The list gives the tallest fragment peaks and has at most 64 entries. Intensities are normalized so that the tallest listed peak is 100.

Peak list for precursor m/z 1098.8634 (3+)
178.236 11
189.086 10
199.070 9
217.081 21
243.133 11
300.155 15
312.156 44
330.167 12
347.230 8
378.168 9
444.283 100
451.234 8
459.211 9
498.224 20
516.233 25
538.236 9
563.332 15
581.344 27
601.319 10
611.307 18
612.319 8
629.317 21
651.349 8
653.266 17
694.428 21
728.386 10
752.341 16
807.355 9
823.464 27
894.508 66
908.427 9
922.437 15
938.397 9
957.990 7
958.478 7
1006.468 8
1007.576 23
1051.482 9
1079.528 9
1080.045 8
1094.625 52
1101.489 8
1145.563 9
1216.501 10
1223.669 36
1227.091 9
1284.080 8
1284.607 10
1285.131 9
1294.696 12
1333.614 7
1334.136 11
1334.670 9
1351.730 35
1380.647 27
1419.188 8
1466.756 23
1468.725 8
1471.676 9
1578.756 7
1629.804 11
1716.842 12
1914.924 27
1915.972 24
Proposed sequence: DTIEGLVDYMKDPTSYDGAESIAELHPSIK
Probability: 99%
Other contenders: none
Calculated mass: 3293.5650 Da | Mass error: +1.0 ppm | Explained intensity: 77% | Cleavages seen: 23 of 29 | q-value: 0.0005 | Observed mass: 3293.568 Da
Ion assignments:
y4: 444.283
y8: 894.508
y10: 1094.625
b3-H2O: 312.156
y11: 1223.669
y13: 1351.730
y5: 581.344
y18: 1914.924
b12: 1380.647
y7: 823.464
b5: 516.233
y9: 1007.576
y14: 1466.756
b2: 217.081
b6: 629.317
y6: 694.428
b5-H2O: 498.224
b6-H2O: 611.307
internal-IEG: 300.155
y5-H2O: 563.332
y16: 1716.842
y12: 1294.696
b3: 330.167
internal-IE: 243.133
y15: 1629.804
a2: 189.086
b7: 728.386
a6: 601.319
internal-DYMK: 538.236
y20 2+: 1079.528
b4: 459.211
internal-VDY: 378.168
b2-H2O: 199.070
y3: 347.230
b9: 1006.468
internal-AELH: 451.234
y23 2+: 1284.080
y24 2+: 1333.614
y18 2+: 957.990
b14: 1578.756

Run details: Sampled organism(s): Pyropia haitanensis. Conditions of this sample: material: thalli; treatment: desiccation to 5% relative water content. The peptides come from proteins digested with trypsin. The peptide ions were fragmented by HCD; the mass spectrometer was Orbitrap Fusion Lumos.